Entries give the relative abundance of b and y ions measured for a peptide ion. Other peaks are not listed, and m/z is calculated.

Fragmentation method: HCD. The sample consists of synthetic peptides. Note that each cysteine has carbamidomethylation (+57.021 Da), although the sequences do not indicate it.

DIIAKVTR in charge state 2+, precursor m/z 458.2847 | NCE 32
175.119: 24 y1, 229.118: 35 b2, 252.169: 6 y4^2, 271.171: 3 b5^2, 276.167: 6 y2, 287.687: 9 y5^2, 342.202: 9 b3, 344.229: 29 y6^2, 375.235: 20 y3, 400.771: 5 y7^2
413.239: 2 b4, 503.330: 36 y4, 574.367: 100 y5, 687.451: 67 y6

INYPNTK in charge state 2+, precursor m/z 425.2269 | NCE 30
147.113: 7 y1, 228.134: 35 b2, 248.160: 11 y2, 311.663: 2 y5^2, 362.203: 13 y3, 391.198: 2 b3, 459.256: 100 y4, 622.320: 54 y5, 736.362: 47 y6

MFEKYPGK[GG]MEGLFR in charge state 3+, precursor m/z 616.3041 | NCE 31
175.119: 13 y1, 279.116: 30 b2, 322.187: 11 y2, 376.692: 2 y6^2, 408.159: 10 b3, 435.271: 5 y3, 492.293: 61 y4, 497.761: 7 y7^2, 526.271: 5 y8^2, 536.254: 10 b4
548.268: 9 b8^2, 574.798: 100 y9^2, 621.336: 69 y5, 656.329: 46 y10^2, 699.317: 28 b5, 720.377: 37 y11^2, 752.376: 83 y6, 784.898: 66 y12^2, 796.370: 4 b6, 853.391: 5 b7
858.432: 72 y13^2, 994.514: 6 y7, 1051.535: 15 y8, 1095.529: 5 b8, 1148.588: 95 y9, 1311.651: 15 y10

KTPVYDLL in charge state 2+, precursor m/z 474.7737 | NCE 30
132.102: 74 y1, 230.150: 9 b2, 245.186: 22 y2, 352.684: 4 b6^2, 426.271: 20 b4, 523.276: 2 y4, 589.334: 11 b5, 704.361: 100 b6, 719.397: 4 y6, 817.445: 37 b7

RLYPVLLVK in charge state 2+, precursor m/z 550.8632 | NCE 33
147.113: 35 y1, 246.181: 31 y2, 265.658: 8 b4^2, 315.192: 4 b5^2, 359.265: 9 y3, 371.734: 7 b6^2, 428.276: 3 b7^2, 433.256: 6 b3, 472.349: 3 y4, 530.309: 1 b4
629.377: 47 b5, 668.471: 2 y6, 742.461: 100 b6, 831.534: 1 y7, 855.545: 86 b7, 944.618: 1 y8, 954.614: 29 b8

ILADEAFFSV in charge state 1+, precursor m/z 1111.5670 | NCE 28
205.118: 6 y2, 227.175: 23 b2, 298.213: 16 b3, 352.187: 12 y3, 413.239: 33 b4, 499.255: 11 y4, 542.282: 47 b5, 570.292: 4 y5, 613.319: 95 b6, 699.335: 5 y6
760.388: 100 b7, 885.399: 4 y8, 907.456: 42 b8, 994.488: 12 b9

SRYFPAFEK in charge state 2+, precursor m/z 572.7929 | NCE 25
147.113: 91 y1, 244.140: 8 b2, 276.155: 44 y2, 326.166: 4 b5^2, 361.685: 8 b6^2, 407.204: 4 b3, 423.224: 23 y3, 435.219: 15 b7^2, 494.261: 5 y4, 499.740: 10 b8^2
529.277: 2 y8^2, 554.272: 33 b4, 591.314: 31 y5, 651.325: 3 b5, 722.362: 64 b6, 738.382: 5 y6, 869.430: 80 b7, 901.445: 14 y7, 998.473: 100 b8

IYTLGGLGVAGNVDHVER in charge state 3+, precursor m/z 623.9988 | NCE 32
175.119: 32 y1, 277.155: 52 b2, 304.162: 12 y2, 328.162: 3 y5^2, 378.202: 28 b3, 403.230: 12 y3, 434.717: 4 y7^2, 463.228: 12 y8^2, 498.746: 33 y9^2, 540.289: 44 y4
548.281: 7 y10^2, 576.791: 32 y11^2, 633.333: 11 y12^2, 655.316: 32 y5, 661.844: 15 y13^2, 690.355: 47 y14^2, 746.897: 15 y15^2, 754.384: 15 y6, 783.917: 13 b16^2, 797.421: 23 y16^2
848.439: 3 b17^2, 868.427: 14 y7, 878.952: 9 y17^2, 925.449: 66 y8, 996.486: 100 y9, 1095.554: 13 y10, 1152.576: 40 y11, 1265.660: 4 y12, 1322.681: 3 y13, 1379.703: 8 y14

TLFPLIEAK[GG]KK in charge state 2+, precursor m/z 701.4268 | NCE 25
147.113: 3 y1, 215.139: 38 b2, 275.208: 1 y2, 362.207: 15 b3, 459.260: 3 b4, 517.346: 2 y3, 520.827: 100 y8^2, 572.344: 2 b5, 588.383: 4 y4, 594.361: 94 y9^2
650.903: 3 y10^2, 685.428: 3 b6, 717.425: 9 y5, 814.471: 2 b7, 830.509: 8 y6, 943.594: 6 y7, 1040.646: 83 y8, 1127.646: 2 b9, 1187.715: 11 y9

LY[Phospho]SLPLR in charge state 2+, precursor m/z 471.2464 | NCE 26
175.119: 11 y1, 288.203: 3 y2, 357.121: 46 b2, 385.256: 71 y3, 444.153: 30 b3, 498.340: 12 y4, 557.237: 11 b4, 585.372: 100 y5, 654.290: 2 b5, 828.402: 55 y6

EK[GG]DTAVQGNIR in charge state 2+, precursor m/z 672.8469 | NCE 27
175.119: 11 y1, 288.203: 6 y2, 372.188: 16 b2, 402.246: 5 y3, 459.267: 53 y4, 487.215: 10 b3, 587.326: 79 y5, 608.326: 8 y10^2, 659.299: 6 b5, 686.394: 52 y6
757.432: 40 y7, 858.479: 42 y8, 886.427: 4 b7, 973.506: 100 y9

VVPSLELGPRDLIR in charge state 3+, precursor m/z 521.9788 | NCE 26
199.144: 9 b2, 401.287: 1 y3, 470.290: 2 y8^2, 534.812: 2 y9^2, 591.354: 7 y10^2, 634.870: 14 y11^2, 683.396: 100 y12^2

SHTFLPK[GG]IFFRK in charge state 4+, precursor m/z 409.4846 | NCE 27
147.113: 2 y1, 225.098: 9 b2, 299.179: 1 y4^2, 303.214: 1 y2, 326.146: 12 b3, 350.547: 11 y7^3, 355.721: 1 y5^2, 450.282: 3 y3, 473.214: 24 b4, 476.790: 5 y6^2
525.316: 100 y7^2, 581.858: 1 y8^2, 586.298: 4 b5, 597.351: 8 y4, 710.435: 11 y5, 952.573: 4 y6